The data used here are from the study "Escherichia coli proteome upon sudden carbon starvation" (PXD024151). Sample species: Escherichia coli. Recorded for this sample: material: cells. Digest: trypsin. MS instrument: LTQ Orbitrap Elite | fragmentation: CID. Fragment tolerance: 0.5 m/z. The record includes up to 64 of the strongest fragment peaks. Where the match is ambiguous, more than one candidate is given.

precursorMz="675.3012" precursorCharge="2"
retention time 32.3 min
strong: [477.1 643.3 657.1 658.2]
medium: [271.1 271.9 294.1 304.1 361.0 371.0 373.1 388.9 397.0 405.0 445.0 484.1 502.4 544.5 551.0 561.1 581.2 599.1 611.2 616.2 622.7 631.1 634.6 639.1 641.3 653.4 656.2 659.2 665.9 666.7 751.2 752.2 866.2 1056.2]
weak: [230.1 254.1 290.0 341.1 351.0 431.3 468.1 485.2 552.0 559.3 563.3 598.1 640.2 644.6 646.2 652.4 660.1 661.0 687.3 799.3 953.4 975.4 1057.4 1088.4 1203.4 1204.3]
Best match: [Gln->pyro-Glu]-QGLDSDAEKEM[Oxidation]K (confidence 99%)
Mods: cyclisation to pyroglutamate on the N-terminus and oxidation on M11; Chemical formula: C54H88N14O24S; Precursor mass error: +4.6 ppm; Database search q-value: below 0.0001; Source protein: Thiol:disulfide interchange protein DsbC (dsbC, P0AEG7); Protein positions: 146-157; Measured neutral mass: 1348.588 Da; Residues whose order the peaks leave open: Q1-D4, A7-E8, K9-E10
Matched peaks: 477.1 = y8++; 397.0 = b4; 751.2 = y6; 551.0 = y4; 1056.2 = b10; 484.1 = b5; 665.9 = p-H2O++; 752.2 = y6 iso1; 599.1 = b6; 294.1 = y2; 866.2 = y7; 405.0 = y3-H2O; 1057.4 = b10 iso1; 254.1 = a3; 552.0 = y4 iso1; 953.4 = y8; 799.3 = b8; 1203.4 = b11; 485.2 = b5 iso1